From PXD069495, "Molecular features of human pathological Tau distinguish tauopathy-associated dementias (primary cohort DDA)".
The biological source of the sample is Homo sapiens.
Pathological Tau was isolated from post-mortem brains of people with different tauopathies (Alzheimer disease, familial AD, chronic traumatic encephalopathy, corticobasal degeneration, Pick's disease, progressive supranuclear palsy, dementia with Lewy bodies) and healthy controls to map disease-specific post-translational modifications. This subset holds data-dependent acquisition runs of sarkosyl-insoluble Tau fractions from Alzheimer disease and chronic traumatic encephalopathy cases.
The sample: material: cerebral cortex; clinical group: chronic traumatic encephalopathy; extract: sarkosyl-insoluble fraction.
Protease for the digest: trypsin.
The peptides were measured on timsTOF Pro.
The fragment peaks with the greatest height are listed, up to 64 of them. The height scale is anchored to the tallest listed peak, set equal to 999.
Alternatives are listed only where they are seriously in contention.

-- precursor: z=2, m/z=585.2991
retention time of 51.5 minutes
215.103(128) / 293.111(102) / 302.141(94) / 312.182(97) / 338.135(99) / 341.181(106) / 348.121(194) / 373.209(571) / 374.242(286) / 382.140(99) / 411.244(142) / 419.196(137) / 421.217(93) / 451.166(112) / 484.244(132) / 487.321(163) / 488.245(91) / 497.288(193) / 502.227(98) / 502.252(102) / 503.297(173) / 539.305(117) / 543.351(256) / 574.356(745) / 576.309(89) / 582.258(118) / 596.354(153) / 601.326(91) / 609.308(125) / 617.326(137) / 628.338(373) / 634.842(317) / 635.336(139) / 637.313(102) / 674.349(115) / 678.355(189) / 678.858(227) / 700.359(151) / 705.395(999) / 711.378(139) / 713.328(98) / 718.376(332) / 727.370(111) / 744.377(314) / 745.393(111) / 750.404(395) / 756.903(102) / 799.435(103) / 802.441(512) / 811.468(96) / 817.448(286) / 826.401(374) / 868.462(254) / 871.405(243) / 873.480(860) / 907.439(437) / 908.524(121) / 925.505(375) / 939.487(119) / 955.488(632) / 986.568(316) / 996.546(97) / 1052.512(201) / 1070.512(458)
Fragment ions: 705.395 y6, 574.356 y5, 955.488 y8, 1070.512 y9, 374.242 y3, 868.462 y7, 1052.512 y9-H2O, 487.321 y4, 215.103 b2, 382.140 internal-SYM
Suggested sequence: VDSYMSIINK
How sure: 99%
Modified residues: none; Chemical formula: C51H84N12O17S; Theoretical neutral mass: 1168.5798 Da; Intensity explained: 27%; Cleavages seen: 7 of 9; Protein: Dynamin-3 (DNM3, Q9UQ16); Protein positions: 666-675; Organism: Homo sapiens; Precursor neutral mass: 1168.584 Da; Specificity: one end was not made by the enzyme; Stretches of unproven order: I8-K10